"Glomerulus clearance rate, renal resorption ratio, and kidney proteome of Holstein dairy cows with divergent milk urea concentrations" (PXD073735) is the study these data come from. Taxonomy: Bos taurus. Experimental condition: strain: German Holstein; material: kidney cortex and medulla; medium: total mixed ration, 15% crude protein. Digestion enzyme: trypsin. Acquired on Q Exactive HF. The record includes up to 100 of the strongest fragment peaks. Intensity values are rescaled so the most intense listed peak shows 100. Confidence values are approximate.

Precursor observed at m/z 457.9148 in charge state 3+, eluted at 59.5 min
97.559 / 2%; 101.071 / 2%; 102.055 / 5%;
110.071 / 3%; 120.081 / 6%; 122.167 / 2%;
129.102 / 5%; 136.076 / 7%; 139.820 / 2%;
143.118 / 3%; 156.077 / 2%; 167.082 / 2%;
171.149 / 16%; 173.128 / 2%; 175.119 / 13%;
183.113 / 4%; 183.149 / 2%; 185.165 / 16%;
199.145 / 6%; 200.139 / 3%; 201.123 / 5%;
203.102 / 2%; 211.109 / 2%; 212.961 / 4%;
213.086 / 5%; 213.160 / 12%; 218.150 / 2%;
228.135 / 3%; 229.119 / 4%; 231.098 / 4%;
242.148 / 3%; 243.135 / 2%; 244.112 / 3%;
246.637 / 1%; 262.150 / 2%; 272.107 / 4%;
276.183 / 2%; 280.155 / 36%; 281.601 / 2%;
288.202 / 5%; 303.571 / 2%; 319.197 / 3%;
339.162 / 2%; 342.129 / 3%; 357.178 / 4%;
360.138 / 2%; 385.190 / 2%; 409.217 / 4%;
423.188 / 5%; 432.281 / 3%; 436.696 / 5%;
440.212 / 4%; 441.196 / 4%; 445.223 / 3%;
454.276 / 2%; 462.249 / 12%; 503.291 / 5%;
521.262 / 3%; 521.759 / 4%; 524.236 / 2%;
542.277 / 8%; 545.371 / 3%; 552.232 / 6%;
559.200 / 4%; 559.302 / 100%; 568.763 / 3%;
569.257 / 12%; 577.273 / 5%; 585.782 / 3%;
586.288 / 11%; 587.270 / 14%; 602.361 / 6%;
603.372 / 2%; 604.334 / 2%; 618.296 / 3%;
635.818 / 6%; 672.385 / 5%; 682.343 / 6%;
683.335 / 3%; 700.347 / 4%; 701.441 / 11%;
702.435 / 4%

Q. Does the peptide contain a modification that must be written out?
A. Yes, the peptide has propionamide on C9.

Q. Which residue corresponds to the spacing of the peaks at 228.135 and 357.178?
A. That is a gap of 129.043, so it matches glutamate (E) (residue mass 129.043).

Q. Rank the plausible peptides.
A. QVETELLPC[+71.0371]LR (confident)

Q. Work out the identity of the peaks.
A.
  175.119 y1
  288.202 y2
  462.249 y3
  559.302 y4
  280.155 y4++
  672.385 y5
  228.135 b2
  357.178 b3
  587.270 b5
  700.347 b6
  445.223 y3-NH3
  542.277 y4-NH3
  211.109 b2-NH3
  339.162 b3-H2O
  440.212 b4-H2O
  441.196 b4-NH3
  569.257 b5-H2O
  682.343 b6-H2O
  683.335 b6-NH3
  101.071 a1
  200.139 a2
  201.123 internal-VE-CO
  203.102 internal-ET-CO
  213.086 internal-ET-H2O
  229.119 internal-VE
  231.098 internal-ET
  243.135 internal-EL
  244.112 internal-PC[+71.0371]-CO
  272.107 internal-PC[+71.0371]
  342.129 internal-ETE-H2O
  360.138 internal-ETE
  385.190 internal-LPC[+71.0371]
  102.055 imm. E

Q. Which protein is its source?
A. Aldo-keto reductase family 7 member A2 (AKR7A2, A0AAA9S338), residues 325 to 335; it is shared, with other genes numbering 1.

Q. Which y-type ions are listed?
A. y1, y2, y3, y4 and y5.

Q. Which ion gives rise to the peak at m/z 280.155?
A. m/z 280.155 is labelled y4++, which refers to the last 4 residues (PCLR), charge 2+.

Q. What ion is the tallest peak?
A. Identity of m/z 559.302: y4 - the last 4 residues (PCLR), charge 1+.